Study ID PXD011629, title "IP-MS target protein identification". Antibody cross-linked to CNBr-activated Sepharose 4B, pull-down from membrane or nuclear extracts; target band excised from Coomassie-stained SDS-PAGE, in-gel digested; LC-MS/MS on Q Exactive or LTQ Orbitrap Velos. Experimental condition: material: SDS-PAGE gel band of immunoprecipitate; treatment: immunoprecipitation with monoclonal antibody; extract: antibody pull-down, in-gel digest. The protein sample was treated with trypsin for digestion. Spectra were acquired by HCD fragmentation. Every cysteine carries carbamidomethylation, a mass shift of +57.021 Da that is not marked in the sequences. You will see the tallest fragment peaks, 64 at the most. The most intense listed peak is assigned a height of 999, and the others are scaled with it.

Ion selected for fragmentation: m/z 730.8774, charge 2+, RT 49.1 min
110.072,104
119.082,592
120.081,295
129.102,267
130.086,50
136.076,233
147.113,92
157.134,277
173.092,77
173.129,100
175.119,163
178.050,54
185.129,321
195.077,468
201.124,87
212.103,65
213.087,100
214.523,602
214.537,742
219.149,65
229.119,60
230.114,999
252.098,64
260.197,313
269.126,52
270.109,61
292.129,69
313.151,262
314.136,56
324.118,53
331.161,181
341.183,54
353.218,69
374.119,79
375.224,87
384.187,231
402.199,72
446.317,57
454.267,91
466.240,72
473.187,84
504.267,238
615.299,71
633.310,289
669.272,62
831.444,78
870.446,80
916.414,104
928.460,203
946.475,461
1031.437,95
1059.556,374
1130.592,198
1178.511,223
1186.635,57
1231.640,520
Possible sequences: {"TQTAIS[Formyl]VVEEDLK": "90%"}
Bond coverage: 10 of 12
Protein: Transport and Golgi organization protein 1 homolog (MIA3, Q5JRA6)
Protein positions: 1460-1472
Taxon: Homo sapiens
Precursor neutral mass: 1459.740 Da
Residues the ladder does not order: T1-Q2
Annotation: 129.102 y1-H2O | 130.086 y1-NH3 | 147.113 y1 | 157.134 internal AI-CO | 173.092 internal TA | 185.129 internal AI | 201.124 internal IS[Formyl]-CO | 212.103 b2-H2O | 213.087 b2-NH3 | 229.119 internal IS[Formyl] | 230.114 b2 | 260.197 y2 | 313.151 b3-H2O | 314.136 b3-NH3 | 331.161 b3 | 374.119 internal EED | 375.224 y3 | 384.187 b4-H2O | 402.199 b4 | 473.187 internal VEED | 504.267 y4 | 615.299 y5-H2O | 633.310 y5 | 831.444 y7 | 928.460 y8-H2O | 946.475 y8 | 1059.556 y9 | 1130.592 y10 | 1231.640 y11